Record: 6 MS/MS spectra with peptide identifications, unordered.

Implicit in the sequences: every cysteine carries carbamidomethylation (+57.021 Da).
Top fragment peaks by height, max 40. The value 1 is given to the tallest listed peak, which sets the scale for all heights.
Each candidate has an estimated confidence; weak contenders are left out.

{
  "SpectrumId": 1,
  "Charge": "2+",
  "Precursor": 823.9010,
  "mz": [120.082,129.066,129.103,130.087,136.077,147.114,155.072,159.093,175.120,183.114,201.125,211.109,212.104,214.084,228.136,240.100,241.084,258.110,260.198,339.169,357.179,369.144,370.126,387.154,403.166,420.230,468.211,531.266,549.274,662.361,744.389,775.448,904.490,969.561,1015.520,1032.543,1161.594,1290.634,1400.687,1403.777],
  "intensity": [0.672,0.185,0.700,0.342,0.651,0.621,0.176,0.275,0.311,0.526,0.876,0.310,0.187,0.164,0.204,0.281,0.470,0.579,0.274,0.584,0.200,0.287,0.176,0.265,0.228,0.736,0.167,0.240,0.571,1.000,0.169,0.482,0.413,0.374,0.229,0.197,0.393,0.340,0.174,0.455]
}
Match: EVQEEQEILECLK 98%
Fragment annotation: 147.114 y1 | 260.198 y2 | 420.230 y3 | 549.274 y4 | 662.361 y5 | 775.448 y6 | 904.490 y7 | 1032.543 y8 | 1161.594 y9 | 1290.634 y10 | 357.179 b3 | 129.103 y1-H2O | 130.087 y1-NH3 | 531.266 y4-H2O | 1015.520 y8-NH3 | 1400.687 y11-H2O | 211.109 b2-H2O | 339.169 b3-H2O | 468.211 b4-H2O | 201.125 a2 | 228.136 internal-VQ | 240.100 internal-QE-H2O | 258.110 internal-QE | 369.144 internal-QEE-H2O | 387.154 internal-QEE | 403.166 internal-LEC

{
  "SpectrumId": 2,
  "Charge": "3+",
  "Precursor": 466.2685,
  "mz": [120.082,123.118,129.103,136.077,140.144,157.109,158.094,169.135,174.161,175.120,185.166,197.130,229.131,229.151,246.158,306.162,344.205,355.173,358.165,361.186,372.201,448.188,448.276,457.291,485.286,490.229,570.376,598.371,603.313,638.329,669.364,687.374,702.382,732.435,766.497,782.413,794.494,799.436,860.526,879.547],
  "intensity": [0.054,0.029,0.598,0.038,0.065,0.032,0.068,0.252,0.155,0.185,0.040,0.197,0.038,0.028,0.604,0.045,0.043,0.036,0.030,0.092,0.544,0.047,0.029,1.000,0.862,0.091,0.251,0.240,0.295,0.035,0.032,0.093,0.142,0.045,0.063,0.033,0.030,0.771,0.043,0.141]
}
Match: RTNIIPVIEDAR 95%
Fragment annotation: 175.120 y1 | 246.158 y2 | 361.186 y3 | 490.229 y4 | 603.313 y5 | 702.382 y6 | 799.436 y7 | 372.201 b3 | 485.286 b4 | 598.371 b5 | 794.494 b7 | 157.109 y1-H2O | 158.094 y1-NH3 | 229.131 y2-NH3 | 782.413 y7-NH3 | 355.173 b3-NH3 | 344.205 a3 | 457.291 a4 | 570.376 a5 | 766.497 a7 | 169.135 internal-PV-CO | 197.130 internal-PV | 358.165 internal-IED

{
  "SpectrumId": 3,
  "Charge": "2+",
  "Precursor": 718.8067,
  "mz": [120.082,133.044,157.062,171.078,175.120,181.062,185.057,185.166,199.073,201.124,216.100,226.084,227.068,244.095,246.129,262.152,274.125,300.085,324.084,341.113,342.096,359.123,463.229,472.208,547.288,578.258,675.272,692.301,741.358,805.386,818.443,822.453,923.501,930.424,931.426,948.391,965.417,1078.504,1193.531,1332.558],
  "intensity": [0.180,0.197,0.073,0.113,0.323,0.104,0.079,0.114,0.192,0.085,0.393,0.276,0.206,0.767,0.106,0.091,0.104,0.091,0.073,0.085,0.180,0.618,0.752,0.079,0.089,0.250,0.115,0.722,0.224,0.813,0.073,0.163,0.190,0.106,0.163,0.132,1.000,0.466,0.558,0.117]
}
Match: NEDLCLNDSNSR 99%
Fragment annotation: 175.120 y1 | 262.152 y2 | 463.229 y4 | 578.258 y5 | 692.301 y6 | 805.386 y7 | 965.417 y8 | 1078.504 y9 | 1193.531 y10 | 244.095 b2 | 359.123 b3 | 472.208 b4 | 675.272 y6-NH3 | 948.391 y8-NH3 | 226.084 b2-H2O | 227.068 b2-NH3 | 341.113 b3-H2O | 342.096 b3-NH3 | 216.100 a2 | 246.129 internal-LC-CO | 274.125 internal-LC | 133.044 C(cam) immonium

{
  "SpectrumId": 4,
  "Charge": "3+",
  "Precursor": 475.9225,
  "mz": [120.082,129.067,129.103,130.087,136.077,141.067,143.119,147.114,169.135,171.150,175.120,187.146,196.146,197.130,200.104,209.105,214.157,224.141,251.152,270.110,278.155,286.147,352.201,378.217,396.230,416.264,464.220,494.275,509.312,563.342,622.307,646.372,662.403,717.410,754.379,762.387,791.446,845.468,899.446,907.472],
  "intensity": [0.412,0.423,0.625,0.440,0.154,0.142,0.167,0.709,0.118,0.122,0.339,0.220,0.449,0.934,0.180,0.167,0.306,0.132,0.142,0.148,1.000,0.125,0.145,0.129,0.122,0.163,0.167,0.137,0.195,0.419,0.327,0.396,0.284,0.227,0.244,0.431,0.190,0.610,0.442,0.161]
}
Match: QIATLHAQVADMK 90%
Fragment annotation: 147.114 y1 | 278.155 y2 | 464.220 y4 | 762.387 y7 | 899.446 y8 | 129.103 y1-H2O | 130.087 y1-NH3 | 224.141 b2-H2O | 396.230 b4-H2O | 509.312 b5-H2O | 646.372 b6-H2O | 717.410 b7-H2O | 845.468 b8-H2O | 214.157 a2 | 200.104 internal-AQ | 209.105 internal-HA | 251.152 internal-LH | 352.201 internal-TLH

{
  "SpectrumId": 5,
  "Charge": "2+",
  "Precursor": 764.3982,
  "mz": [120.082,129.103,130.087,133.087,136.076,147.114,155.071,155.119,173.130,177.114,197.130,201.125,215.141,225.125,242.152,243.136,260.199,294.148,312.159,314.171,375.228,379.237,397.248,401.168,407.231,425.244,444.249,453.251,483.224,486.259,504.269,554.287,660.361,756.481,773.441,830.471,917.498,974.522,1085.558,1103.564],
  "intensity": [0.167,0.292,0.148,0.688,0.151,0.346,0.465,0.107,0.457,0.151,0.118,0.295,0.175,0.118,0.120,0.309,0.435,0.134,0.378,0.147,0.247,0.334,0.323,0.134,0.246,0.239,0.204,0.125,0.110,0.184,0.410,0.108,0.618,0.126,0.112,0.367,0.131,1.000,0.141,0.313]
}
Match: [Gln->pyro-Glu]-QLSLEGSGLGVEDLK 99%
Fragment annotation: 147.114 y1 | 260.199 y2 | 375.228 y3 | 504.269 y4 | 660.361 y6 | 773.441 y7 | 830.471 y8 | 917.498 y9 | 974.522 y10 | 1103.564 y11 | 225.125 b2 | 312.159 b3 | 425.244 b4 | 554.287 b5 | 129.103 y1-H2O | 130.087 y1-NH3 | 486.259 y4-H2O | 1085.558 y11-H2O | 294.148 b3-H2O | 407.231 b4-H2O | 197.130 a2 | 397.248 a4 | 173.130 internal-LS-CO | 201.125 internal-LS | 215.141 internal-LE-CO | 243.136 internal-LE | 401.168 internal-GVED

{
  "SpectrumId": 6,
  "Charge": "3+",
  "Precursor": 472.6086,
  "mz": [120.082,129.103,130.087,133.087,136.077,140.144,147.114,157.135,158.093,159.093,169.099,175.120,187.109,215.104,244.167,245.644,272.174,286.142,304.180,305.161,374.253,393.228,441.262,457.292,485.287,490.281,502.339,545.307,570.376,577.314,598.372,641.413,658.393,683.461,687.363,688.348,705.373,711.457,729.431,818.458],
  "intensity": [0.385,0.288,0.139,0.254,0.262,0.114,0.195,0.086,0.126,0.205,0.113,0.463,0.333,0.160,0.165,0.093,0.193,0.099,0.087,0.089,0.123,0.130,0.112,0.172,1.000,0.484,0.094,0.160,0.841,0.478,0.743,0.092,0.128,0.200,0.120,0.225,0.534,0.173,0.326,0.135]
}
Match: RVTQILQSPAFR 99%
Fragment annotation: 175.120 y1 | 393.228 y3 | 490.281 y4 | 245.644 y4^2+ | 577.314 y5 | 705.373 y6 | 818.458 y7 | 485.287 b4 | 598.372 b5 | 711.457 b6 | 158.093 y1-NH3 | 304.180 y2-H2O | 305.161 y2-NH3 | 687.363 y6-H2O | 688.348 y6-NH3 | 457.292 a4 | 570.376 a5 | 683.461 a6 | 169.099 internal-PA | 120.082 F immonium

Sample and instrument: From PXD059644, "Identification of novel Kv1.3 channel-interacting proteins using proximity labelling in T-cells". The material is from Homo sapiens. Proximity-labelling proteomics to find proteins interacting with the Kv1.3 potassium channel in Jurkat T cells. TurboID was fused to the N or C terminus of Kv1.3, or to a C-terminal fusion lacking the PDZ-binding motif, and stably expressed. Biotinylated proteins (streptavidin pull-down) and whole-cell proteomes were compared with untransduced control cells (n=3 per group). Digestion protease: trypsin. Spectra from Q Exactive. Note that fragments of known charge are reported as if singly charged.